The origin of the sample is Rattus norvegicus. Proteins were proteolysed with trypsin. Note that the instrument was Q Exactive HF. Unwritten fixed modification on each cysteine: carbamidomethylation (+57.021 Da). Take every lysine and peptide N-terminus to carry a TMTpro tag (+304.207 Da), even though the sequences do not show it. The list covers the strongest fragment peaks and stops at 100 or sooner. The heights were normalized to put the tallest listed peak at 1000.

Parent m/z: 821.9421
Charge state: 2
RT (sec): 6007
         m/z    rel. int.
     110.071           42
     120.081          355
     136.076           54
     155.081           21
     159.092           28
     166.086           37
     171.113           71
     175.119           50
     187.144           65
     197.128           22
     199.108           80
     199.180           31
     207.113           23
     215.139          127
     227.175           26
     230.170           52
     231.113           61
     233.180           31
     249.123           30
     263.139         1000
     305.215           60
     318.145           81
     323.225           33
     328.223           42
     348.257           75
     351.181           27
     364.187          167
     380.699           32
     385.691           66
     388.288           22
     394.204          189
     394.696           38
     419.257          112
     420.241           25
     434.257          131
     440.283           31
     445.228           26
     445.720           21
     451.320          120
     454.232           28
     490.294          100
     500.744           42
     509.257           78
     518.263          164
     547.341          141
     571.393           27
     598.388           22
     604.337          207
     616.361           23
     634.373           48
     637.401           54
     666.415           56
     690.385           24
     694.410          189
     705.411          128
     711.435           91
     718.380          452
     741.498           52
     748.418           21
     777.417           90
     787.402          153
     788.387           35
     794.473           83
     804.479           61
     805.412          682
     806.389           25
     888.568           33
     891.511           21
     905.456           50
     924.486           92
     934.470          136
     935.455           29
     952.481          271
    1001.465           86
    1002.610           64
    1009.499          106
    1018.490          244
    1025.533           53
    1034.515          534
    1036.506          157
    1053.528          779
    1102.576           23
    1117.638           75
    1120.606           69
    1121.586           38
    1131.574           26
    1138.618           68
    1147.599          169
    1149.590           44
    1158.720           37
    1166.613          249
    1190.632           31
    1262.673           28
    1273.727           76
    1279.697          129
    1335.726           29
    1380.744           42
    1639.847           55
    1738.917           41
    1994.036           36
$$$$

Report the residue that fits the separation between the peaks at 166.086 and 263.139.
Peak-to-peak difference 97.053; matches proline (P), residue mass 97.053.

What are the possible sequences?
NANNSFTIITPF, firm, 99%

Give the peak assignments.
ion	m/z
imm(F)	120.081
y(1)	166.086
internal TP-CO	171.113
internal TI-CO	187.144
internal TI-H2O	197.128
internal TP	199.108
internal II-CO	199.180
internal TI	215.139
internal II	227.175
internal FT-H2O	231.113
internal FT	249.123
y(2)	263.139
cleaved tag	305.215
internal TII	328.223
y(3)	364.187
b(1)	419.257
b(2)	490.294
b(3)	604.337
a(4)	690.385
b(4)	718.380
a(5)	777.417
b(5)-H2O	787.402
b(5)-NH3	788.387
b(5)	805.412
a(6)	924.486
b(6)-H2O	934.470
b(6)-NH3	935.455
b(6)	952.481
a(7)	1025.533
b(7)-NH3	1036.506
b(7)	1053.528
a(8)	1138.618
b(8)-NH3	1149.590
b(8)	1166.613
b(9)-NH3	1262.673
b(9)	1279.697
b(10)	1380.744

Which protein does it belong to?
Diacylglycerol kinase (Dgkh, D3ZSZ6), residues 313 to 324.

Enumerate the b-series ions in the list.
b1, b2, b3, b4, b5, b6, b7, b8, b9 and b10.

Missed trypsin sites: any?
No missed cleavages.

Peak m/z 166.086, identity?
The peak at m/z 166.086 is y(1): the last residue (F), charge 1+.